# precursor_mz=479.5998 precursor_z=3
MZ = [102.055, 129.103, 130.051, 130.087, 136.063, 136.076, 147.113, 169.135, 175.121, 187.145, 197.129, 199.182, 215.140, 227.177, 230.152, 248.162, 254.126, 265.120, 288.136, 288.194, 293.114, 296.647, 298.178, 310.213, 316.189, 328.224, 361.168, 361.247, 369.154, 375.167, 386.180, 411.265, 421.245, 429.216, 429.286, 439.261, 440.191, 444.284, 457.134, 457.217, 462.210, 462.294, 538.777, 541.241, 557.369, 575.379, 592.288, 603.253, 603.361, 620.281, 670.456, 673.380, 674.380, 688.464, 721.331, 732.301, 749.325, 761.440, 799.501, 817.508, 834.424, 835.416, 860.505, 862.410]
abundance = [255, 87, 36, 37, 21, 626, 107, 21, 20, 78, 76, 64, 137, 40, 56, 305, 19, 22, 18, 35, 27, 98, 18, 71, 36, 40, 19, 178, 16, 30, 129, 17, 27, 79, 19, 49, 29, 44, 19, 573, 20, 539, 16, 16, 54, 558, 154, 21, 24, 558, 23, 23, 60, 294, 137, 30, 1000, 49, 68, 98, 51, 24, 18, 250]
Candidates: {"NRDAYEIITLTK": "high"}
Elemental formula: C63H105N17O21; Backbone bonds with an ion: 9 of 11; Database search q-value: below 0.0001; Neutral mass: 1435.778 Da
Peak annotations: b_6 (749.325); Y immonium (136.076); b_4 (457.217); y_5 (575.379); b_5 (620.281); y_4 (462.294); y_2 (248.162); y_6 (688.464); E immonium (102.055); b_7 (862.410); y_3 (361.247); a_5 (592.288); internal IT (215.140); a_6 (721.331); b_3 (386.180); y_1 (147.113); y_7 (817.508); y_1-H2O (129.103); internal IT-CO (187.145); internal IT-H2O (197.129); internal IIT-H2O (310.213); y_7-H2O (799.501); internal II-CO (199.182); y_2-H2O (230.152); y_5-H2O (557.369); y_4-H2O (444.284); internal IIT (328.224); internal II (227.177); y_1-NH3 (130.087); internal TLT (316.189); y_5++ (288.194); b_6-NH3 (732.301); b_6++ (375.167); b_4-NH3 (440.191); internal YE (293.114); y_6-H2O (670.456); internal YE-CO (265.120); b_5-NH3 (603.253); b_2-NH3 (254.126); internal TLT-H2O (298.178); b_3-NH3 (369.154); b_9++ (538.777)

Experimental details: Sample details: material: cells; genotype: wild type; treatment: electron donor: methanol; dose: 20 mM; medium: sulfate basal medium with cobalt and vitamin B12; time: mid-exponential phase. Protease for the digest: trypsin. The fragmentation method was HCD, and the measurements were made on Orbitrap Exploris 480.